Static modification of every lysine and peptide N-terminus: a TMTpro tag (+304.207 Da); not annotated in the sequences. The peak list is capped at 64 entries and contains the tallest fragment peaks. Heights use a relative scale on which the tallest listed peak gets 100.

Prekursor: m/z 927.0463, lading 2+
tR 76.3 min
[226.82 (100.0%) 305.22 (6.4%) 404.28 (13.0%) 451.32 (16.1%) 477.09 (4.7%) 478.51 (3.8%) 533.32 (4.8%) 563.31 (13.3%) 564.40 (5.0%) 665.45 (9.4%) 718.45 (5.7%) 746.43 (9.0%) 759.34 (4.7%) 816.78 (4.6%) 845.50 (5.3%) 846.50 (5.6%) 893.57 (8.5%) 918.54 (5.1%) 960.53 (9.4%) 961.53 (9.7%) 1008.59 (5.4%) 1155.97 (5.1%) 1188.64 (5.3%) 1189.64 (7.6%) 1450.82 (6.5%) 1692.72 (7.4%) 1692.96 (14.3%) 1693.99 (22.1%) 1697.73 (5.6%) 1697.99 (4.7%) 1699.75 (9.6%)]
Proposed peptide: VEGGVVDLN[Deamidated]TLK (prob. 98%)
Formula: C70[13C]14H143N15[15N]4O26; Precursor mass error: -1.2 ppm; Neutral mass: 1852.078 Da
Fragment matches: 451.32 is y_1, 564.40 is y_2, 665.45 is y_3, 1008.59 is y_6, 404.28 is b_1, 533.32 is b_2, 746.43 is b_5, 845.50 is b_6, 960.53 is b_7, 1188.64 is b_9, 305.22 is tag ion, 846.50 is b_6 M+1, 961.53 is b_7 M+1, 1189.64 is b_9 M+1

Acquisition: The peptides result from digestion with trypsin. Spectra were acquired on Orbitrap Fusion Lumos.